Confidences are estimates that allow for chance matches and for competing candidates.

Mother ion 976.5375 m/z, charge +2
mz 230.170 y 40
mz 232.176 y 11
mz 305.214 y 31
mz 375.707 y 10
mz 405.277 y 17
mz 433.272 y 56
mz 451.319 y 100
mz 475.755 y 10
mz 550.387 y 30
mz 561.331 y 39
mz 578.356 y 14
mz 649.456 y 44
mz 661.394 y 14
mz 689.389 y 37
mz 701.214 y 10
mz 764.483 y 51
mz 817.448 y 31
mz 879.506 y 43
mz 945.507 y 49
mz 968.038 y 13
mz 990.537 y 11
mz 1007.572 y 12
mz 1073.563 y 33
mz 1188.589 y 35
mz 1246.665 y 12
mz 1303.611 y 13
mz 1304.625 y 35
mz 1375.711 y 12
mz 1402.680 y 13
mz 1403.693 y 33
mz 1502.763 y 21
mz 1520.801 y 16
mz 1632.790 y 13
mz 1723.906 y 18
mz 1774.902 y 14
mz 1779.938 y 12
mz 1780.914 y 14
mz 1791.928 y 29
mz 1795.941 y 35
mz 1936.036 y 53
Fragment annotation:
- y(1) +K(tmtpro), 451.319
- y(2) +V, 550.387
- y(3) +V, 649.456
- y(4) +D, 764.483
- y(5) +N(deam), 879.506
- y(6) +Q, 1007.572
- b(1) +(tmtpro)-Q, 433.272
- b(2) +Q, 561.331
- b(3) +Q, 689.389
- b(4) +Q, 817.448
- b(5) +Q, 945.507
- b(6) +Q, 1073.563
- b(7) +N(deam), 1188.589
- b(8) +D, 1303.611
- b(9) +V, 1402.680
- y(6)-NH3, 990.537
- y(8)-NH3, 1246.665
- y(10)-NH3, 1502.763
- a(1), 405.277
- a(3), 661.394
- cleaved tag, 305.214
Leading candidate: (tmtpro)-QQQQQQN(deam)DVVK(tmtpro)
Confidence in the match: near certain
Modified residues: a TMTpro tag on the N-terminus, deamidation on N7 and a TMTpro tag on K11
Calculated monoisotopic mass: 1951.0620 Da
Bonds covered: 10 of 10
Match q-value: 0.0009
Protein: Ras-related protein Rab-35 (Rab35, Q6PHN9)
Protein positions: 179-189
Species: Mus musculus
Order taken from the database: none

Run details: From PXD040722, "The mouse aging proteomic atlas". Taxon: Mus musculus. Sample conditions: strain: C57BL/6J; genotype: wild type; mixed in run: ages 6, 15, 24 and 30 months. The digesting enzyme was trypsin. The experiment used Orbitrap Fusion Lumos as its mass spectrometer.